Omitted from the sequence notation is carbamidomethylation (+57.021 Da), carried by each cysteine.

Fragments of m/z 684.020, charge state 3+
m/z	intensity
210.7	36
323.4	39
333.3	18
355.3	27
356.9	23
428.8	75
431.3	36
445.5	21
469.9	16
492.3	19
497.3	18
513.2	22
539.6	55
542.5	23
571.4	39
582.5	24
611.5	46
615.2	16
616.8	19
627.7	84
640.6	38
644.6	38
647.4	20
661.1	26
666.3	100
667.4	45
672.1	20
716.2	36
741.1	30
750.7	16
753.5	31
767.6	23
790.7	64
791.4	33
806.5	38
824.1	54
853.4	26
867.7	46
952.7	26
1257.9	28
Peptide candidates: {"ILSGVPVYPMSDM[Oxidation]VEQLR": "85%", "ILSGVPVYPM[Oxidation]SDMVEQLR": "5%"}
PTMs: oxidation on M13 | Elemental formula: C90H148N22O28S2 | Monoisotopic mass: 2049.0275 Da | Cleavages seen: 7 of 17 | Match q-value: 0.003 | Protein match: Redox-sensing transcriptional repressor Rex (rex, A0A2T5I8B5) | Location: 125-142 | Protein's organism: Trichococcus patagoniensis | Precursor neutral mass: 2049.038 Da | Stretches of unproven order: I1-V5, P6-V7, P9-M10, S11-D12, E15-R18
Annotation (best match):
210.7	36	none
323.4	39	none
333.3	18	none
355.3	27	none
356.9	23	none
428.8	75	none
431.3	36	none
445.5	21	none
469.9	16	none
492.3	19	none
497.3	18	y8++
513.2	22	none
539.6	55	none
542.5	23	none
571.4	39	none
582.5	24	none
611.5	46	y10++
615.2	16	none
616.8	19	none
627.7	84	none
640.6	38	none
644.6	38	y5+
647.4	20	none
661.1	26	none
666.3	100	b7+
667.4	45	b7+ isotope
672.1	20	none
716.2	36	none
741.1	30	none
750.7	16	none
753.5	31	b14++
767.6	23	none
790.7	64	y13++
791.4	33	y6+
806.5	38	none
824.1	54	none
853.4	26	none
867.7	46	none
952.7	26	none
1257.9	28	none

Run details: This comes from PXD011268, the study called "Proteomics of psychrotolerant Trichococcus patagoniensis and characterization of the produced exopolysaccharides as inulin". The sample comes from Trichococcus patagoniensis. Recorded for this sample: strain: DSM 18806T; material: cells; treatment: growth at 30 °C; extract: French press lysate, in-gel tryptic digest; fraction: gel slice d. The digest was prepared with trypsin. Mass spectrometer: LTQ Orbitrap. Fragmentation method: CID. The fragment scans are low resolution (about ±0.5 m/z).